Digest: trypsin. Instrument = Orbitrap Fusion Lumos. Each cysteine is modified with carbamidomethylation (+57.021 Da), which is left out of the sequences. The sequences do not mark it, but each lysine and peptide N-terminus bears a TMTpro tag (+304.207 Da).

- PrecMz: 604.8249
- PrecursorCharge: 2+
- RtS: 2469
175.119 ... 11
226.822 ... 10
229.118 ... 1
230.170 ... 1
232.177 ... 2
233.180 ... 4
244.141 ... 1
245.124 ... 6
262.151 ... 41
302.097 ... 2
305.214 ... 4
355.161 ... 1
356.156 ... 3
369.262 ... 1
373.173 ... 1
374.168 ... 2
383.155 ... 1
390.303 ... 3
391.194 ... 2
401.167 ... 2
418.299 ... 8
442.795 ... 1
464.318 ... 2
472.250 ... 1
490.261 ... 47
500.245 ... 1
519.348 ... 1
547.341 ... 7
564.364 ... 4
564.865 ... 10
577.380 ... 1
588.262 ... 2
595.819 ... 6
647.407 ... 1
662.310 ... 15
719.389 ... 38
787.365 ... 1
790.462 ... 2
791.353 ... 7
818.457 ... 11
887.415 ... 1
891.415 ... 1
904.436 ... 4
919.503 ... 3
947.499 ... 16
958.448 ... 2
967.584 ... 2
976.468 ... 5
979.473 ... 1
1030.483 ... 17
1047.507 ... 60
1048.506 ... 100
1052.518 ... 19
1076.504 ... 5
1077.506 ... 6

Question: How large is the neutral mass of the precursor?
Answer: It is 1207.635 Da, since (m/z − 1.00728) × 2 gives that value.

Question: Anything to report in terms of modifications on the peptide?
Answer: No modification to report.

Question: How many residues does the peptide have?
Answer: Its length is 8 residues.

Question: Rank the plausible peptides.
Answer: LEGDVESR
Probability correct: 0.99

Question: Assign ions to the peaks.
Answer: {"y1": 175.119, "VE internal": 229.118, "y2-H2O": 244.141, "y2-NH3": 245.124, "y2": 262.151, "EGD internal": 302.097, "intact tag": 305.214, "y3-NH3": 374.168, "a1": 390.303, "y3": 391.194, "EGDV internal": 401.167, "b1": 418.299, "y4-H2O": 472.250, "y4": 490.261, "a2": 519.348, "b2": 547.341, "y5-NH3": 588.262, "precursor-H2O++": 595.819, "y6": 662.310, "b4": 719.389, "a5": 790.462, "y7": 791.353, "b5": 818.457, "a6": 919.503, "b6": 947.499}